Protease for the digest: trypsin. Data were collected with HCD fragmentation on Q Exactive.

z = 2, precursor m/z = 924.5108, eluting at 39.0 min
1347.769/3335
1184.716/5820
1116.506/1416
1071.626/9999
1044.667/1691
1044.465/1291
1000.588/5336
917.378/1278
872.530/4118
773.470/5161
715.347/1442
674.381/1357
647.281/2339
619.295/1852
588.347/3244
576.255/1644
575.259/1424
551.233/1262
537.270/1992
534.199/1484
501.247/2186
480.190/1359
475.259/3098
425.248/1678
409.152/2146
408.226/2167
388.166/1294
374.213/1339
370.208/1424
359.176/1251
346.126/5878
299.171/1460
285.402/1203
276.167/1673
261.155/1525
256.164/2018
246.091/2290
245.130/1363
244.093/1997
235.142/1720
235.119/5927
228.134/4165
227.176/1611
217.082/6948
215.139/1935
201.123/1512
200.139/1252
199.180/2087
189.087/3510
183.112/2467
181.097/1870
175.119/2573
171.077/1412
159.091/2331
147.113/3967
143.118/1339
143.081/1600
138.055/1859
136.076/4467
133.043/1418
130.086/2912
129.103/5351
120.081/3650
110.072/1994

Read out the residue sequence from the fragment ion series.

Converting the precursor at m/z 924.5108 (2+) to neutral mass gives 1847.007 Da.

With water plus a proton (19.018) as the starting point, the y ladder from the C-terminus reads:
y1 175.119: +156.101 = R
y3 374.213: +199.094 = a mass that would fit A + Q
y4 475.259: +101.046 = T
y5 588.347: +113.088 = L/I
y6 773.470: +185.123 = K(+57.02)
y7 872.530: +99.060 = V
y8 1000.588: +128.058 = Q
y9 1071.626: +71.038 = A
y10 1184.716: +113.090 = L/I
y11 1347.769: +163.053 = Y
From the final y ion to the full peptide (MH+): 500.25 = residues not identified by this step

The b ladder begins at 1.007 (a proton) and is read from the N-terminus:
b2 143.081: +142.074 = a gap consistent with A + A
b3 256.164: +113.083 = L/I
b4 370.208: +114.044 = N
b5 501.247: +131.039 = M

Together the steps give <142.074>LNMYLAQVK[+57.0215]LT<199.094>R, with each open stretch written as its mass. I and L are not distinguished.

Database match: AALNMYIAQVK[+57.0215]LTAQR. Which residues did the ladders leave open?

142.074 Da is AA, whose residues add up to 142.074.
199.094 Da is AQ, whose residues add up to 199.096.
The peptide's calculated mass is 1847.009 Da.

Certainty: highly likely
Peak labels: 175.12 y(1) | 374.21 y(3) | 475.26 y(4) | 588.35 y(5) | 773.47 y(6) | 872.53 y(7) | 1000.59 y(8) | 1071.63 y(9) | 1184.72 y(10) | 1347.77 y(11) | 674.38 y(11)²⁺ | 143.08 b(2) | 256.16 b(3) | 370.21 b(4) | 501.25 b(5) | 647.28 b(6)-NH3 | 299.17 internal ALN | 359.18 internal LNM | 409.15 internal NMY | 136.08 imm Y